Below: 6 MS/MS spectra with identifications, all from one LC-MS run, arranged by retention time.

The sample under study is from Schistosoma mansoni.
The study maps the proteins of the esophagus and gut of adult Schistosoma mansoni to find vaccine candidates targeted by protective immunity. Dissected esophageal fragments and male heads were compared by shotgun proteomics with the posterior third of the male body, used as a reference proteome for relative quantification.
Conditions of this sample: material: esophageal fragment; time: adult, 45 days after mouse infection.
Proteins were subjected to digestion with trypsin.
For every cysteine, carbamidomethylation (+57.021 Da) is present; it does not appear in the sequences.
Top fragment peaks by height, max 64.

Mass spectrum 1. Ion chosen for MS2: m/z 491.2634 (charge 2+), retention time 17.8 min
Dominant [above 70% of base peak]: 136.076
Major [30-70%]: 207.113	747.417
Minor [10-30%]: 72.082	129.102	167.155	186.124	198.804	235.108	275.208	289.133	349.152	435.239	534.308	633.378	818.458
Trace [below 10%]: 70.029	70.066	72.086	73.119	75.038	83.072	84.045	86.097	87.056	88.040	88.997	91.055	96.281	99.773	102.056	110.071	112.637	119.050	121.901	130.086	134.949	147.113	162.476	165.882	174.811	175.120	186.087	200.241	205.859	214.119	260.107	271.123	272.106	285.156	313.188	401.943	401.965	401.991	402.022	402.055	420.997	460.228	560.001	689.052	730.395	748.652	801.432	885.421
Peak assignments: 72.082 -> immonium V | 87.056 -> immonium N | 129.102 -> y(1)-H2O | 130.086 -> y(1)-NH3 | 136.076 -> immonium Y | 147.113 -> y(1) | 186.087 -> int(AN) | 186.124 -> int(NV-CO) | 207.113 -> a(2) | 214.119 -> int(NV) | 235.108 -> b(2) | 260.107 -> int(VC) | 275.208 -> y(2) | 285.156 -> int(ANV) | 289.133 -> int(CK) | 313.188 -> int(NVV) | 349.152 -> b(3) | 435.239 -> y(3) | 534.308 -> y(4) | 633.378 -> y(5) | 730.395 -> y(6)-NH3 | 747.417 -> y(6) | 801.432 -> y(7)-NH3 | 818.458 -> y(7)
First choice: YANVVCKK (99%)
Mods: only the fixed ones | Formula: C43H72N12O12S | Calculated monoisotopic mass: 980.5113 Da | Precursor mass error: +0.9 ppm | Intensity explained: 80% | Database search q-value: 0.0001 | Protein: Small ribosomal subunit protein uS13 (G4VH28) | Observed mass: 980.512 Da | Order not fixed by the main ion series: none

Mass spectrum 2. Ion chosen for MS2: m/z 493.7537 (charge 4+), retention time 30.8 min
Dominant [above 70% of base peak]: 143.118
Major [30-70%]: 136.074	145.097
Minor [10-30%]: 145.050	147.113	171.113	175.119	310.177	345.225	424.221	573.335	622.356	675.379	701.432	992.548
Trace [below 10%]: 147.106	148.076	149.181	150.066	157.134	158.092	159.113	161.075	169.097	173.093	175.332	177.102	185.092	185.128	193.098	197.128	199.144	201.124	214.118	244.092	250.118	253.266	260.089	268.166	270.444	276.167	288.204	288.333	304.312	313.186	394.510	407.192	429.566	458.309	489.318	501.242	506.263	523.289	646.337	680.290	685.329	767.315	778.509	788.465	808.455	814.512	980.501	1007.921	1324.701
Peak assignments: 136.074 -> immonium Y | 143.118 -> a(2) | 147.113 -> y(1) | 171.113 -> b(2) | 185.092 -> int(PS) | 199.144 -> int(VV) | 214.118 -> int(VN) | 244.092 -> int(GGE) | 260.089 -> int(GDS) | 310.177 -> y(2) | 313.186 -> int(VVN) | 407.192 -> y(3)-NH3 | 424.221 -> y(3) | 506.263 -> y(4)-NH3 | 523.289 -> y(4) | 622.356 -> y(5) | 808.455 -> y(7) | 980.501 -> y(9)
First choice: GLGGETRPSHGDSVVVNYK (90%)
Mods: none | Formula: C84H134N26O29 | Calculated monoisotopic mass: 1970.9810 Da | Precursor mass error: +2.4 ppm | Intensity explained: 46% | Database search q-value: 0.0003 | Observed mass: 1970.986 Da | Order not fixed by the main ion series: G1-L2, G3-H10, G11-D12, S13-V14

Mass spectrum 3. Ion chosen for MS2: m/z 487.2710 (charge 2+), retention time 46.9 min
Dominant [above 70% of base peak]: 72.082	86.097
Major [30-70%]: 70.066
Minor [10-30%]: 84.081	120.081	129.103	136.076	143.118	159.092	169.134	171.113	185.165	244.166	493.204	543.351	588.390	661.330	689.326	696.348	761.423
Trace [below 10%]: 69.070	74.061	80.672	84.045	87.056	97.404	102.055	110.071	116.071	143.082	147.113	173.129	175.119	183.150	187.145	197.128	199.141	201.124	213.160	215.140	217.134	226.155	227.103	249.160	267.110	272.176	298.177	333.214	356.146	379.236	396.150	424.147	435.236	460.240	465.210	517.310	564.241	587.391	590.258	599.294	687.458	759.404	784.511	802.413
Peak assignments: 70.066 -> immonium P | 74.061 -> immonium T | 84.081 -> immonium K-NH3 | 86.097 -> immonium L/I | 129.103 -> y(1)-H2O | 147.113 -> y(1) | 159.092 -> immonium W | 187.145 -> a(2) | 197.128 -> b(2)-H2O | 215.140 -> b(2) | 226.155 -> y(2)-H2O | 244.166 -> y(2) | 460.240 -> y(4) | 759.404 -> y(6)
First choice: ITWLTDPK (98%)
Mods: none | Formula: C46H72N10O13 | Calculated monoisotopic mass: 972.5280 Da | Precursor mass error: -0.6 ppm | Intensity explained: 35% | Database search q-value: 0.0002 | Protein: Proline--tRNA ligase (A0A3Q0KMZ1) | Observed mass: 972.527 Da | Order not fixed by the main ion series: I1-T2, W3-L4, T5-D6

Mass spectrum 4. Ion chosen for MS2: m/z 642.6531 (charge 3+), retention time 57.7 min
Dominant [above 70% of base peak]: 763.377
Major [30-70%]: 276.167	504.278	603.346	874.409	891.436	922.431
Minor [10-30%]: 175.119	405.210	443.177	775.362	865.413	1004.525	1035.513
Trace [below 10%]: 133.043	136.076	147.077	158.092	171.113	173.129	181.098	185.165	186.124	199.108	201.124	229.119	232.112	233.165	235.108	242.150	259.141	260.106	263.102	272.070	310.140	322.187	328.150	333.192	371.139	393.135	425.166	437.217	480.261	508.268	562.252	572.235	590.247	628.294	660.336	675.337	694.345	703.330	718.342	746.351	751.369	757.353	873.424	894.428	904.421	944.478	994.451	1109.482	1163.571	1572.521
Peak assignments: 133.043 -> immonium C(cam) | 158.092 -> y(1)-NH3 | 171.113 -> int(PT-CO) | 175.119 -> y(1) | 181.098 -> int(PT-H2O) | 186.124 -> int(GK) | 199.108 -> int(PT) | 201.124 -> int(VE-CO) | 229.119 -> int(VE) | 232.112 -> int(CV-CO) | 235.108 -> int(DF-CO) | 242.150 -> int(LQ) | 259.141 -> y(2)-NH3 | 260.106 -> int(CV) | 263.102 -> int(DF) | 276.167 -> y(2) | 310.140 -> int(PTE-H2O) | 328.150 -> int(PTE) | 333.192 -> b(3) | 405.210 -> y(3) | 437.217 -> y(7)-H2O 2+ | 443.177 -> int(PTED) | 504.278 -> y(4) | 590.247 -> int(PTEDF) | 603.346 -> y(5) | 660.336 -> b(6) | 703.330 -> b(12)-NH3 2+ | 746.351 -> y(6)-NH3 | 757.353 -> b(7)-H2O | 763.377 -> y(6) | 775.362 -> b(7) | 873.424 -> y(7)-H2O | 874.409 -> y(7)-NH3 | 891.436 -> y(7) | 904.421 -> b(8)-H2O | 922.431 -> b(8) | 1004.525 -> y(8) | 1035.513 -> b(9) | 1163.571 -> b(10)
First choice: FGKPTEDFLQCVVETR (99%)
Mods: only the fixed ones | Formula: C85H132N22O27S | Calculated monoisotopic mass: 1924.9353 Da | Precursor mass error: +1.1 ppm | Intensity explained: 86% | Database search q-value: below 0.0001 | Observed mass: 1924.937 Da | Order not fixed by the main ion series: F1-K3, P4-E6

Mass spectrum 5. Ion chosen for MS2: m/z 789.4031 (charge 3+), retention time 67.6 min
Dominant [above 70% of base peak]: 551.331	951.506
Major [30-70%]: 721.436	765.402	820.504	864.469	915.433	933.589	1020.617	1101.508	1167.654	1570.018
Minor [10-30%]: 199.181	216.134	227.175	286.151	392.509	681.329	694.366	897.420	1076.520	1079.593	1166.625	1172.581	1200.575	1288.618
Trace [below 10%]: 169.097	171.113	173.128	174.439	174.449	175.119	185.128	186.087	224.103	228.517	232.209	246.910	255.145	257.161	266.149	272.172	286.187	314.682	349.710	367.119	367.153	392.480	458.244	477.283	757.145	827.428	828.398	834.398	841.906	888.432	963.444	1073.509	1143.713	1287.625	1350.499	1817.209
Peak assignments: 175.119 -> y(1) | 255.145 -> y(2)-NH3 | 272.172 -> y(2) | 286.151 -> b(2) | 681.329 -> b(6) | 694.366 -> y(6) | 765.402 -> y(7) | 828.398 -> b(7) | 864.469 -> y(8) | 897.420 -> b(8)-H2O | 915.433 -> b(8) | 951.506 -> y(9) | 1073.509 -> a(9) | 1079.593 -> y(10) | 1101.508 -> b(9) | 1166.625 -> y(11) | 1172.581 -> a(10) | 1200.575 -> b(10)
First choice: [Acetyl]-SRPPSNFSWVSKSVAGFAFPR (90%)
Mods: acetylation on the N-terminus | Formula: C110H160N30O29 | Calculated monoisotopic mass: 2365.1967 Da | Precursor mass error: -3.9 ppm | Intensity explained: 42% | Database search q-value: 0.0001 | Observed mass: 2365.187 Da | Order not fixed by the main ion series: S1-R2, P3-N6, G16-F19

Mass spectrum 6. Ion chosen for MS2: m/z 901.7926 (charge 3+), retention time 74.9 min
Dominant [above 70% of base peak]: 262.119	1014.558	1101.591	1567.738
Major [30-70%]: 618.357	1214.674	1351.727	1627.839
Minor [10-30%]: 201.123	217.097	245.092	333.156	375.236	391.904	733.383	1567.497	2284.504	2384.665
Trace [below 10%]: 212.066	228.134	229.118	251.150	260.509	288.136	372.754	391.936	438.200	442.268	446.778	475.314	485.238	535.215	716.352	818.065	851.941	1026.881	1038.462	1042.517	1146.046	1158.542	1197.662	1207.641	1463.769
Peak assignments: 201.123 -> int(LS) | 229.118 -> int(DI) | 245.092 -> b(2)-NH3 | 251.150 -> int(HL) | 262.119 -> b(2) | 333.156 -> b(3) | 375.236 -> y(3) | 535.215 -> b(5) | 618.357 -> y(5) | 716.352 -> y(6)-NH3 | 733.383 -> y(6) | 1014.558 -> y(9) | 1101.591 -> y(10) | 1214.674 -> y(11) | 1351.727 -> y(12) | 1627.839 -> y(14)
First choice: FNASDITEVVFEHLSPAIDKDSIR (90%)
Mods: none | Formula: C120H187N31O40 | Calculated monoisotopic mass: 2702.3552 Da | Precursor mass error: +0.3 ppm | Intensity explained: 64% | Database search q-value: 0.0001 | Observed mass: 2702.356 Da | Order not fixed by the main ion series: F1-N2, S4-D5, I6-V10, F11-E12, P16-I18, K20-D21, S22-R24